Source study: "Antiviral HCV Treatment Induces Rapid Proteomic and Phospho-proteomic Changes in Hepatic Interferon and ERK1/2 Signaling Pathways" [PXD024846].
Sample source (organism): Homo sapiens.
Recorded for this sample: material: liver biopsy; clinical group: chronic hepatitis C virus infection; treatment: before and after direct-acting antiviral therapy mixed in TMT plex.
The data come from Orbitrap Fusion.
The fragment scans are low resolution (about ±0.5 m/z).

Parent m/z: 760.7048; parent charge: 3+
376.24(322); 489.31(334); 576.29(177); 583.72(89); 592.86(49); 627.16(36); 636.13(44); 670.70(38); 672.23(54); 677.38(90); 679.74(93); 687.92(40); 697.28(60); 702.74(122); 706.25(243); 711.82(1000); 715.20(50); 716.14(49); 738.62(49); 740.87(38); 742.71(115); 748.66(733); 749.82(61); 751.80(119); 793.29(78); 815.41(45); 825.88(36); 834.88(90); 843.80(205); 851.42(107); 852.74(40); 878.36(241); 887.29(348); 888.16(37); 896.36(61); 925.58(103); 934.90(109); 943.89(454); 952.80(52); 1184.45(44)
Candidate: (tmt)-DASSS(ph)PASTASSASSTSLK(tmt), low; or (tmt)-DASS(ph)SPASTASSASSTSLK(tmt), very low; or (tmt)-DAS(ph)SSPASTASSASSTSLK(tmt), very low; or (tmt)-DASSSPAS(ph)TASSASSTSLK(tmt), very low
Protein match: Transducin-like enhancer protein 1 (TLE1, Q04724); Residues: 282-300; Protein's organism: Homo sapiens
Explained peaks for the first candidate: y1+ at 376.24; y2+ at 489.31; y3+ at 576.29; y4+ at 677.38; y6+ at 851.42; b10+ at 1184.45; b10++ at 592.86; b11++ at 636.13; b12++ at 679.74; b13++ at 715.20; b16++ at 852.74; b17++ at 896.36; b18++ at 952.80; b10-H2O++ at 583.72; b11-H2O++ at 627.16; b12-H2O++ at 670.70; b13-H2O++ at 706.25; b15-H2O++ at 793.29; b16-H2O++ at 843.80; b17-H2O++ at 887.29; b18-H2O++ at 943.89